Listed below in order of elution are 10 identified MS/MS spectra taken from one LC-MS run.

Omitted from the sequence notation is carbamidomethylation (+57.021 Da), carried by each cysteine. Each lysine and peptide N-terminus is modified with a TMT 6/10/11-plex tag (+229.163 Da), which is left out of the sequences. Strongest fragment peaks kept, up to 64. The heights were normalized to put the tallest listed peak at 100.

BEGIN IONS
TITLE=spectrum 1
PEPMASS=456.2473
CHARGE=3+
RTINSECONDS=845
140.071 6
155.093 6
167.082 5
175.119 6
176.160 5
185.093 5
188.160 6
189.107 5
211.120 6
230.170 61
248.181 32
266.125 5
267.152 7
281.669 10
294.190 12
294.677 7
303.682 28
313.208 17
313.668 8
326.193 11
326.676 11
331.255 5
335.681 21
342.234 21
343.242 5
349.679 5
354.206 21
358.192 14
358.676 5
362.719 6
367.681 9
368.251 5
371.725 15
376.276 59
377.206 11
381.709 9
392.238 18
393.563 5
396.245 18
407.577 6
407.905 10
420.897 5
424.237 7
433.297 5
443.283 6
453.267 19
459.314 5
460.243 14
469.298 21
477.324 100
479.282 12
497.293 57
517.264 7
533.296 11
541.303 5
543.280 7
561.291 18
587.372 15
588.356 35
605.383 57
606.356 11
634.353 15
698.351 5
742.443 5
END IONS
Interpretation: M(ox)M(ox)THQTK
Confidence: 0.99
Calculated monoisotopic mass: 1365.7150 Da
Peak identities: 376.28 y(1) +K, 477.32 y(2) +T, 605.38 y(3) +Q, 742.44 y(4) +H, 371.73 y(4)(2+), 377.21 b(1) +M(ox), 459.31 y(2)-H2O, 587.37 y(3)-H2O, 588.36 y(3)-NH3, 294.19 y(3)-H2O(2+), 362.72 y(4)-H2O(2+), 460.24 b(2)-CH4SO, 561.29 b(3)-CH4SO, 698.35 b(4)-CH4SO, 230.17 tag ion

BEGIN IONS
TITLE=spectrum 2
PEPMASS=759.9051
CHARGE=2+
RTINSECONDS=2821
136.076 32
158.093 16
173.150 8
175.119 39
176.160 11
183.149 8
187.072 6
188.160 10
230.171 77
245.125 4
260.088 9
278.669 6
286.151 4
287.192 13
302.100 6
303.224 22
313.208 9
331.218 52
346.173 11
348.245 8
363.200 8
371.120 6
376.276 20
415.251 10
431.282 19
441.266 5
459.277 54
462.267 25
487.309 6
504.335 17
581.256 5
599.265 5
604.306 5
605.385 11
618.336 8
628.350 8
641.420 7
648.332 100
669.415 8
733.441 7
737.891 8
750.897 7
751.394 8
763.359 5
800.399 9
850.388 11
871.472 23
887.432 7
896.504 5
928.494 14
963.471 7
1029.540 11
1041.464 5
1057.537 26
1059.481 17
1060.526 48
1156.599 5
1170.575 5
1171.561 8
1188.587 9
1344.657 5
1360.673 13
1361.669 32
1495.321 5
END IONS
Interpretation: TQPLSDGEVTSR
Confidence: 0.99
Calculated monoisotopic mass: 1517.7888 Da
Peak identities: 175.12 y(1) +R, 363.20 y(3) +TS, 462.27 y(4) +V, 648.33 y(6) +GE, 763.36 y(7) +D, 850.39 y(8) +S, 963.47 y(9) +L, 1060.53 y(10) +P, 1188.59 y(11) +Q, 331.22 b(1) +T, 459.28 b(2) +Q, 669.42 b(4) +PL, 871.47 b(6) +SD, 928.49 b(7) +G, 1057.54 b(8) +E, 1156.60 b(9) +V, 158.09 y(1)-NH3, 245.13 y(2)-NH3, 346.17 y(3)-NH3, 1170.58 y(11)-H2O, 1171.56 y(11)-NH3, 441.27 b(2)-H2O, 303.22 a(1), 431.28 a(2), 641.42 a(4), 1029.54 a(8), 750.90 parent-H2O(2+), 751.39 parent-NH3(2+), 187.07 internal-GE, 260.09 internal-SDG, 302.10 internal-DGE, 599.27 internal-PLSDGE, 230.17 tag ion

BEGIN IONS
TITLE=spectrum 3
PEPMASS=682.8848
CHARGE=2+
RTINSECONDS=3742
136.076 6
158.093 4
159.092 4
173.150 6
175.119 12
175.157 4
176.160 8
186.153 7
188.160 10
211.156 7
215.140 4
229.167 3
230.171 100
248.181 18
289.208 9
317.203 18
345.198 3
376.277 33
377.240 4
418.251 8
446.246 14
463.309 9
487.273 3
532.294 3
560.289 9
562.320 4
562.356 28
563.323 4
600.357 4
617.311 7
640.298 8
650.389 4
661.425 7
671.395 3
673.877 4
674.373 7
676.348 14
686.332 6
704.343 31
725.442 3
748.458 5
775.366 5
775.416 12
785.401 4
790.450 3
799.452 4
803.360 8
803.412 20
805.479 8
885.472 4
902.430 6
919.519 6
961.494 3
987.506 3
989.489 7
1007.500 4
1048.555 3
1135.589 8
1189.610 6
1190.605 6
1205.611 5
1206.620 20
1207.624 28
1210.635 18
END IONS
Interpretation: SENGSVWK
Confidence: 0.99
Calculated monoisotopic mass: 1363.7502 Da
Peak identities: 376.28 y(1) +K, 562.36 y(2) +W, 661.43 y(3) +V, 748.46 y(4) +S, 805.48 y(5) +G, 919.52 y(6) +N, 1048.56 y(7) +E, 317.20 b(1) +S, 446.25 b(2) +E, 560.29 b(3) +N, 617.31 b(4) +G, 704.34 b(5) +S, 803.41 b(6) +V, 989.49 b(7) +W, 686.33 b(5)-H2O, 785.40 b(6)-H2O, 289.21 a(1), 418.25 a(2), 532.29 a(3), 676.35 a(5), 775.42 a(6), 961.49 a(7), 673.88 parent-H2O(2+), 674.37 parent-NH3(2+), 159.09 Imm-W, 230.17 tag ion

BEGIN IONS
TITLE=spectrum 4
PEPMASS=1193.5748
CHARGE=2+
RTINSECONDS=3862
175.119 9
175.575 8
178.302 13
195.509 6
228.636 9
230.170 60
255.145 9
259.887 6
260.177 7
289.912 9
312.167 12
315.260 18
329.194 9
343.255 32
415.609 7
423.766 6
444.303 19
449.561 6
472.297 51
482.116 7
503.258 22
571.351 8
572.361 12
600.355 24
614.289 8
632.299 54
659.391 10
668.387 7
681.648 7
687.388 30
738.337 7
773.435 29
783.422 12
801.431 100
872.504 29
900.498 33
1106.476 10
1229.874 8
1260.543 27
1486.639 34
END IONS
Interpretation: LEQSNVPEGPGSGTGDESSGPR
Confidence: 0.99
Calculated monoisotopic mass: 2385.1247 Da
Peak identities: 175.12 y(1) +R, 329.19 y(3) +GP, 503.26 y(5) +SS, 632.30 y(6) +E, 1106.48 y(12), 1260.54 y(14) +GP, 1486.64 y(16) +PE, 343.26 b(1) +L, 472.30 b(2) +E, 600.36 b(3) +Q, 687.39 b(4) +S, 801.43 b(5) +N, 900.50 b(6) +V, 255.15 y(2)-NH3, 312.17 y(3)-NH3, 614.29 y(6)-H2O, 783.42 b(5)-H2O, 315.26 a(1), 444.30 a(2), 572.36 a(3), 659.39 a(4), 773.44 a(5), 872.50 a(6), 230.17 tag ion

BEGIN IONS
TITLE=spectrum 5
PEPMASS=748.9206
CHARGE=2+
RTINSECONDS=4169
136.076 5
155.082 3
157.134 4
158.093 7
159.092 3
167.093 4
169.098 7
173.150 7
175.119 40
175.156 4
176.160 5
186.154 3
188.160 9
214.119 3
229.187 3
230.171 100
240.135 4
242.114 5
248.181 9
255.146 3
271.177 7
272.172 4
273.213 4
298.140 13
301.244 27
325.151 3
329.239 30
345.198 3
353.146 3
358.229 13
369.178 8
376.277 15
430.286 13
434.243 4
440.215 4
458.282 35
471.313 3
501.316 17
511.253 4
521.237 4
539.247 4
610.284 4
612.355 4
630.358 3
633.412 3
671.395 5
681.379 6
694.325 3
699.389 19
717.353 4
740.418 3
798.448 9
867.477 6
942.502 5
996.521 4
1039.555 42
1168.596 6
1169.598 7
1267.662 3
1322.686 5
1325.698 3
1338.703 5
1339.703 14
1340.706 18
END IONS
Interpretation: VEPGSPAEAAALR
Confidence: 0.99
Calculated monoisotopic mass: 1495.8197 Da
Peak identities: 175.12 y(1) +R, 501.32 y(5), 630.36 y(6) +E, 798.45 y(8) +PA, 942.50 y(10) +GS, 1039.56 y(11) +P, 1168.60 y(12) +E, 329.24 b(1) +V, 458.28 b(2) +E, 612.36 b(4) +PG, 699.39 b(5) +S, 867.48 b(7) +PA, 996.52 b(8) +E, 158.09 y(1)-NH3, 271.18 y(2)-NH3, 434.24 y(9)-H2O(2+), 681.38 b(5)-H2O, 301.24 a(1), 430.29 a(2), 671.40 a(5), 155.08 internal-PG, 169.10 internal-PA, 214.12 internal-AAA, 242.11 internal-PGS, 298.14 internal-PAE, 369.18 internal-PAEA, 440.22 internal-PAEAA, 511.25 internal-PAEAAA, 539.25 internal-PGSPAE, 230.17 tag ion, 1169.60 y(12)+i

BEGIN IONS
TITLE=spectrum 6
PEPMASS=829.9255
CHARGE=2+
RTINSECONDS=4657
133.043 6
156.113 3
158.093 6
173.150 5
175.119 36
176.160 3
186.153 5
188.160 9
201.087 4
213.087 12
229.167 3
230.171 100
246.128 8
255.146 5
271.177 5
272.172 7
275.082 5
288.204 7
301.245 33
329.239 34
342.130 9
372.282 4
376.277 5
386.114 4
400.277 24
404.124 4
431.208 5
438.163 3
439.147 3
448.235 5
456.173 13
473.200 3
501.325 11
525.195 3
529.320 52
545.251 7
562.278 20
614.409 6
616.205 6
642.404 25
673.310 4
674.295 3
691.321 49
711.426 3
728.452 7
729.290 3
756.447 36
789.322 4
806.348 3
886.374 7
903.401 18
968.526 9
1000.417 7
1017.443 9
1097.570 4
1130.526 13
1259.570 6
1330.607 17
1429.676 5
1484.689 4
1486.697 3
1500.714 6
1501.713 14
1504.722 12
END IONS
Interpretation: VAELNPDENCIR
Confidence: 0.99
Calculated monoisotopic mass: 1657.8297 Da
Peak identities: 175.12 y(1) +R, 288.20 y(2) +I, 448.24 y(3) +C, 562.28 y(4) +N, 691.32 y(5) +E, 806.35 y(6) +D, 903.40 y(7) +P, 1017.44 y(8) +N, 1130.53 y(9) +L, 1259.57 y(10) +E, 1330.61 y(11) +A, 329.24 b(1) +V, 400.28 b(2) +A, 529.32 b(3) +E, 642.40 b(4) +L, 756.45 b(5) +N, 968.53 b(7) +PD, 1097.57 b(8) +E, 158.09 y(1)-NH3, 271.18 y(2)-NH3, 431.21 y(3)-NH3, 545.25 y(4)-NH3, 673.31 y(5)-H2O, 674.30 y(5)-NH3, 789.32 y(6)-NH3, 886.37 y(7)-NH3, 1000.42 y(8)-NH3, 301.25 a(1), 372.28 a(2), 501.33 a(3), 614.41 a(4), 728.45 a(5), 201.09 internal-AE, 213.09 internal-PD, 275.08 internal-NC, 342.13 internal-PDE, 386.11 internal-ENC-H2O, 404.12 internal-ENC, 456.17 internal-NPDE, 616.21 internal-PDENC, 729.29 internal-PDENCI, 133.04 Imm-C(cam), 230.17 tag ion

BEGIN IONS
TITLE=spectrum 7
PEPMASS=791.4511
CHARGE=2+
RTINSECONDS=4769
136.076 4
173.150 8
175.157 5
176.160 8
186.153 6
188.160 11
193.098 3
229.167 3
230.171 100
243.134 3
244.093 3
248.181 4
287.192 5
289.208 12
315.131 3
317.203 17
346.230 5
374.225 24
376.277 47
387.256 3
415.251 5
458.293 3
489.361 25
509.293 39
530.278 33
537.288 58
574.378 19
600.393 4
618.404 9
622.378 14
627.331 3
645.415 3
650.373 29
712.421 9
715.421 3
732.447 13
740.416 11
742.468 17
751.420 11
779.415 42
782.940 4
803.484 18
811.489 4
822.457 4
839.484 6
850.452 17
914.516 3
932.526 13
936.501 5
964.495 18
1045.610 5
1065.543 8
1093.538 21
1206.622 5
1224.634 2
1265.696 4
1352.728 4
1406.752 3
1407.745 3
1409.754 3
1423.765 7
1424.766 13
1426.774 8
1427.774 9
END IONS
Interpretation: SGYIEANELK
Confidence: 0.99
Calculated monoisotopic mass: 1580.8816 Da
Peak identities: 376.28 y(1) +K, 489.36 y(2) +L, 618.40 y(3) +E, 732.45 y(4) +N, 803.48 y(5) +A, 932.53 y(6) +E, 1045.61 y(7) +I, 1265.70 y(9) +GY, 317.20 b(1) +S, 374.23 b(2) +G, 537.29 b(3) +Y, 650.37 b(4) +I, 779.42 b(5) +E, 850.45 b(6) +A, 964.50 b(7) +N, 1093.54 b(8) +E, 1206.62 b(9) +L, 600.39 y(3)-H2O, 715.42 y(4)-NH3, 914.52 y(6)-H2O, 289.21 a(1), 346.23 a(2), 509.29 a(3), 622.38 a(4), 751.42 a(5), 822.46 a(6), 936.50 a(7), 1065.54 a(8), 782.94 parent-NH3(2+), 243.13 internal-IE, 244.09 internal-NE, 315.13 internal-EAN, 136.08 Imm-Y, 230.17 tag ion
Likely interfering peptide: GQDPLVPAPTK, charge 2, m/z 790.98; its peaks: 415.25 b(2), 530.28 b(3), 574.38 y(3), 627.33 b(4), 645.42 y(4), 740.42 b(5), 742.47 y(5), 839.48 b(6)

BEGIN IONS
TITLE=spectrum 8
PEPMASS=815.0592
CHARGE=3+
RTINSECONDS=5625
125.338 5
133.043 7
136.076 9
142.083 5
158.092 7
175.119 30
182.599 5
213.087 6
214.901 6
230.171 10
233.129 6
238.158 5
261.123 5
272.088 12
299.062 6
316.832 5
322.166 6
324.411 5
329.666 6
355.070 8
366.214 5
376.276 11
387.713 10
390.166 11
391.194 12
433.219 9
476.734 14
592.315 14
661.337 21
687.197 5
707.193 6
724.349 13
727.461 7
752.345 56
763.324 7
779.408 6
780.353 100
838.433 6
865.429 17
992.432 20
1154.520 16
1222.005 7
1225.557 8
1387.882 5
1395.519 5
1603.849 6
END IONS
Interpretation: STSSCISSDALLPDPYESER
Confidence: 0.90
Calculated monoisotopic mass: 2442.1423 Da
Peak identities: 175.12 y(1) +R, 391.19 y(3) +SE, 780.35 y(6) +PYE, 992.43 y(8) +PD, 592.32 b(4), 752.35 b(5) +C, 865.43 b(6) +I, 1154.52 b(9) +SSD, 1225.56 b(10) +A, 158.09 y(1)-NH3, 763.32 y(6)-NH3, 724.35 a(5), 213.09 internal-PD, 233.13 internal-PY-CO, 261.12 internal-PY, 390.17 internal-PYE, 133.04 Imm-C(cam), 136.08 Imm-Y, 230.17 tag ion

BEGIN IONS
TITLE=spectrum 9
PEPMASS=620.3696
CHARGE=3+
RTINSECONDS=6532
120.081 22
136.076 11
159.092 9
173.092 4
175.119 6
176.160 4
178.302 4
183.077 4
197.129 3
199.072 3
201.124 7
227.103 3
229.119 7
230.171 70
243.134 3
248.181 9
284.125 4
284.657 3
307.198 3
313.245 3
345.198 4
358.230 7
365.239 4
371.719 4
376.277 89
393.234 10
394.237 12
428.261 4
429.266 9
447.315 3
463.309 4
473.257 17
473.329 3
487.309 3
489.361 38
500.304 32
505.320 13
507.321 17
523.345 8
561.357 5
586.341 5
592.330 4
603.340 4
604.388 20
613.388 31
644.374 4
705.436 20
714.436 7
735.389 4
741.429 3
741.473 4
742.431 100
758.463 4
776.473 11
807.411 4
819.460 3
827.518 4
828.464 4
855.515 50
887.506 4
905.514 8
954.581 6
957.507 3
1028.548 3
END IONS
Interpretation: QAALELVEATDLK
Confidence: 0.99
Calculated monoisotopic mass: 1858.0817 Da
Peak identities: 376.28 y(1) +K, 489.36 y(2) +L, 604.39 y(3) +D, 705.44 y(4) +T, 776.47 y(5) +A, 905.51 y(6) +E, 358.23 b(1) +Q, 429.27 b(2) +A, 500.30 b(3) +A, 613.39 b(4) +L, 742.43 b(5) +E, 855.52 b(6) +L, 954.58 b(7) +V, 758.46 y(5)-H2O, 887.51 y(6)-H2O, 714.44 a(5), 827.52 a(6), 173.09 internal-AT, 201.12 internal-VE-CO, 229.12 internal-VE, 243.13 internal-LE, 230.17 tag ion

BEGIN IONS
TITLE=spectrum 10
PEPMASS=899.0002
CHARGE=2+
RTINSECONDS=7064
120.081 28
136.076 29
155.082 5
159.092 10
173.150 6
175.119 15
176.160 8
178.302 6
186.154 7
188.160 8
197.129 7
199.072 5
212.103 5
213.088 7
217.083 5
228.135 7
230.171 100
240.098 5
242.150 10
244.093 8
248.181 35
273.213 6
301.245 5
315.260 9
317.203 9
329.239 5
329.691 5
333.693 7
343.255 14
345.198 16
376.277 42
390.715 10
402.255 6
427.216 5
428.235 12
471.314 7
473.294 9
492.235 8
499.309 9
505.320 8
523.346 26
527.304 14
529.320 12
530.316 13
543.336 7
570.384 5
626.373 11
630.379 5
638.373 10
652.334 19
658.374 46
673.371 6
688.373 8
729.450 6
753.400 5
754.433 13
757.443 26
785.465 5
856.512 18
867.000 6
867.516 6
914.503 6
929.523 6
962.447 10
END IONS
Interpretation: DM(ox)VVQLIDDFK
Confidence: 0.99
Calculated monoisotopic mass: 1795.9796 Da
Peak identities: 376.28 y(1) +K, 523.35 y(2) +F, 638.37 y(3) +D, 753.40 y(4) +D, 345.20 b(1) +D, 492.24 b(2) +M(ox), 428.24 b(2)-CH4SO, 527.30 b(3)-CH4SO, 626.37 b(4)-CH4SO, 754.43 b(5)-CH4SO, 867.52 b(6)-CH4SO, 317.20 a(1), 867.00 parent-CH4SO(2+), 120.08 Imm-F, 230.17 tag ion

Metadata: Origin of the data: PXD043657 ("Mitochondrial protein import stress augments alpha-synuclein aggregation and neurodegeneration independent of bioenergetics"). Source organism: Mus musculus. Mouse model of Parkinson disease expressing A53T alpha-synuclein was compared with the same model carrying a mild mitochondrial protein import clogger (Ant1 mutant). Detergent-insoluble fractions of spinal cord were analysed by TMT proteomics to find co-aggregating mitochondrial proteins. Triton X-100 insoluble spinal cord fraction, EasyPep trypsin/Lys-C digestion, TMT labelling, pooled, high-pH reversed-phase fractionation into 8 fractions, 135 min nanoLC gradient, Orbitrap Fusion Lumos, MS2 at 50k resolution. The sample: material: spinal cord, Triton X-100 insoluble fraction; extract: 0.5% Triton X-100 insoluble fraction. Proteolysis was carried out with trypsin. Measurements were performed with Orbitrap Fusion Lumos as the instrument.